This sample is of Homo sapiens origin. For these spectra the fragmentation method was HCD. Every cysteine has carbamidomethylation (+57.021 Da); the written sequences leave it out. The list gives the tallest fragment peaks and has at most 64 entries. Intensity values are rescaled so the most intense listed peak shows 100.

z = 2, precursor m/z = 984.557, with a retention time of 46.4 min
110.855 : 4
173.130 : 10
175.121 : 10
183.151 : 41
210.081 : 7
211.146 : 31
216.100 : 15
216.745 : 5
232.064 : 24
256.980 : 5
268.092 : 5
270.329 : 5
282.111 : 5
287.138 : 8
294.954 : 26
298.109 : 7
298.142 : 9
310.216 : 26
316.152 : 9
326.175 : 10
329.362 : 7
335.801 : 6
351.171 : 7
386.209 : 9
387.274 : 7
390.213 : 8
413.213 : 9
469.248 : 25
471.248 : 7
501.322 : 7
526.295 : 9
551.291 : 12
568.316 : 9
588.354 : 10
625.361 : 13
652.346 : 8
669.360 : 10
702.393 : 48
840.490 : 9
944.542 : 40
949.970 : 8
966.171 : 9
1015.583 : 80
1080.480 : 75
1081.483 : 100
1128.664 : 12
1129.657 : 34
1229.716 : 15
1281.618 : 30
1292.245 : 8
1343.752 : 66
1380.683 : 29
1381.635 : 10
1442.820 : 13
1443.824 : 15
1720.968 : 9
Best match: LSDPIVNTLAKN[Deamidated]SNLVRL (weak, 45%) / LSDPIVNTLAKNSN[Deamidated]LVRL (weak, 40%)
These differ only in where the modification sits.
Protein's organism: Homo sapiens
Observed mass: 1967.099 Da
Peak identities (top candidate): 173.13 is a2 | 298.14 is b3-H2O | 316.15 is b3 | 387.27 is y3 | 526.30 is b5 | 568.32 is b11-NH3²⁺ | 625.36 is b6 | 669.36 is b13-NH3²⁺ | 944.54 is y8 | 1015.58 is y9 | 1128.66 is y10 | 1229.72 is y11 | 1343.75 is y12 | 1442.82 is y13 | 1443.82 is y13 13C